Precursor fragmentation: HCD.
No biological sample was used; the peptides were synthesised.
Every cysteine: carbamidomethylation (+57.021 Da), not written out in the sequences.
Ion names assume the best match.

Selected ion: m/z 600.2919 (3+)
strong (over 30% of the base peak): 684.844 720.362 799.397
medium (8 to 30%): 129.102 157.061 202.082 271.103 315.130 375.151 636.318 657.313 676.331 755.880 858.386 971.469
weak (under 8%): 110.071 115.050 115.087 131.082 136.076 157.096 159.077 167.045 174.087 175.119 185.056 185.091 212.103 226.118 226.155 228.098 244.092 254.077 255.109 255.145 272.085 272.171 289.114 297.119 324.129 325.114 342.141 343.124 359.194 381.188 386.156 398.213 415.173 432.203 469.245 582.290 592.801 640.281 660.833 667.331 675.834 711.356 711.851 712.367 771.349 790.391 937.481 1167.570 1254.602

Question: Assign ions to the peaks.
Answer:
131.08  int. SA-CO
157.10  int. PS-CO
159.08  int. SA
174.09  a2
175.12  y1
185.06  b2-NH3
185.09  int. PS
202.08  b2
212.10  int. NP
226.12  int. PQ
255.15  y2-NH3
271.10  b3-H2O
272.09  b3-NH3
272.17  y2
289.11  b3
342.14  b4-H2O
343.12  b4-NH3
398.21  int. PSGR
415.17  y3-NH3
432.20  y3
592.80  y10++
636.32  y11++
640.28  y5-NH3
657.31  y5
676.33  y12-NH3++
684.84  y12++
711.36  y13-H2O++
711.85  y13-NH3++
720.36  y13++
755.88  y14++
771.35  y6
790.39  y15-H2O++
799.40  y15++
858.39  y7
971.47  y8
1167.57  y10-NH3
1254.60  y11-NH3

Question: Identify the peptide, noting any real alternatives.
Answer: SNSAAPSGRLSNPQCPR - 0.99